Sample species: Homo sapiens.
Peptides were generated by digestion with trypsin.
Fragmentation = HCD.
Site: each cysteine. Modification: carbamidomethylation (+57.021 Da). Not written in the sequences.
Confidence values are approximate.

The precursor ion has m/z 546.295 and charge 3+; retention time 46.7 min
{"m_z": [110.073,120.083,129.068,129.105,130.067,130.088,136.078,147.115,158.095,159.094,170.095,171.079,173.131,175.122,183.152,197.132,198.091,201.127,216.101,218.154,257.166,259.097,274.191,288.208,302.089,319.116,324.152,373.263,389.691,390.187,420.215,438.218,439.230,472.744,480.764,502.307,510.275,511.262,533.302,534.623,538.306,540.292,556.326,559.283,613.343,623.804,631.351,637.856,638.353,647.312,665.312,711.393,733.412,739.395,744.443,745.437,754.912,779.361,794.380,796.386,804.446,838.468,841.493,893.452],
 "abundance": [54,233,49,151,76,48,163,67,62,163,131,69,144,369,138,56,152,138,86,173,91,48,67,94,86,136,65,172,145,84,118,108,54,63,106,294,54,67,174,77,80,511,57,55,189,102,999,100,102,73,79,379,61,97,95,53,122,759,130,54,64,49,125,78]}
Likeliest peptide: QSFYRNPIKEVVR at M+1
Est. probability: 65%
Next best: QSFYRN(+0.98)PIKEVVR, probability 25%
Organism: Homo sapiens; Observed mass: 1635.863 Da (M+1 peak)
Interpreted peaks, assuming the first: b6-NH3 (779.361) | y1 (175.122) | y4 (502.307) | immonium F (120.083) | y3 (373.263) | immonium Y (136.078) | b2-H2O (198.091) | b6-H2O++ (389.691) | b7-H2O++ (438.218) | y2-NH3 (257.166) | b2 (216.101) | b6-NH3++ (390.187) | b5-NH3 (665.312) | y2 (274.191) | y1-NH3 (158.095) | b6 (796.386) | y12-H2O++ (745.437)